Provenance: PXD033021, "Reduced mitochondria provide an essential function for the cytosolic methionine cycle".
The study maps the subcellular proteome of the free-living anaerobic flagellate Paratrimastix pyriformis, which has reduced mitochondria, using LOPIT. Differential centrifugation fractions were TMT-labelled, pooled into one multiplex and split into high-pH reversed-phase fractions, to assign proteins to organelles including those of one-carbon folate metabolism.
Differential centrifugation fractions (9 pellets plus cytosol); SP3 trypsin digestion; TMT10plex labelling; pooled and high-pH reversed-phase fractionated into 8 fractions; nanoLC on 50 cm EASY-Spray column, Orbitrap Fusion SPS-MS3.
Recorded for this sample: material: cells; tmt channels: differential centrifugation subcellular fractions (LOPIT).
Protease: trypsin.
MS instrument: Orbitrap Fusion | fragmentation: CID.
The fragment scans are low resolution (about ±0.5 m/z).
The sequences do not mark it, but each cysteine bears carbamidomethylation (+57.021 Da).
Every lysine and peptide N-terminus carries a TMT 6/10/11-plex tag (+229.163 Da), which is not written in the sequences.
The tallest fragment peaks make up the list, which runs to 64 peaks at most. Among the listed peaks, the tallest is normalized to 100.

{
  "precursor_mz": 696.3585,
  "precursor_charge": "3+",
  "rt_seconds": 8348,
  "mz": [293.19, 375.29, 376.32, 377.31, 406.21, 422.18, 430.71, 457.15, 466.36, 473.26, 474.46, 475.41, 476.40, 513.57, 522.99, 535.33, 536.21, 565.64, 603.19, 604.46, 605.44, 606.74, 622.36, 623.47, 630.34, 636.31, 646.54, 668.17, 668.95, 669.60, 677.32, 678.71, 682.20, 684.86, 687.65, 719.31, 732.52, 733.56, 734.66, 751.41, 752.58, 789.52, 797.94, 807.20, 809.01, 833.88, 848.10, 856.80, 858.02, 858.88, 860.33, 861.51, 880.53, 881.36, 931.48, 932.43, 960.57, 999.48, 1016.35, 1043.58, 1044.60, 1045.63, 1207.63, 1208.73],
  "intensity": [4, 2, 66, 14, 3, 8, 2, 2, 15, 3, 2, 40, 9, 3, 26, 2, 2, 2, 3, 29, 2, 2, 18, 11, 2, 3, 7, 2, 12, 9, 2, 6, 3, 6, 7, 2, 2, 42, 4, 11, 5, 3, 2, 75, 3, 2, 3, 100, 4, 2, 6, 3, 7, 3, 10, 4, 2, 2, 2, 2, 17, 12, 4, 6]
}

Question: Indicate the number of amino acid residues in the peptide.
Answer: A total of 14 residues.

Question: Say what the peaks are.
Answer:
376.32  y1
475.41  y2
622.36  y3
751.41  y4
880.53  y5
1043.58  y6
789.52  b5
860.33  b6
931.48  b7
466.36  b7(2+)
1044.60  b8
522.99  b8(2+)
1207.63  b9
668.95  b10(2+)
733.56  b11(2+)
856.80  b13(2+)
604.46  b9(2+) or y3-H2O
807.20  b12(2+) or y12(2+)
377.31  y1+i
476.40  y2+i
752.58  y4+i
861.51  b6+i
881.36  y5+i
932.43  b7+i
1045.63  b8+i

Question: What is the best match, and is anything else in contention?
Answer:
1. DEEDAAALYEEFVK: 99%

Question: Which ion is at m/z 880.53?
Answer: m/z: 880.53 | Ion: y5 | Description: the last 5 residues (EEFVK), charge 1+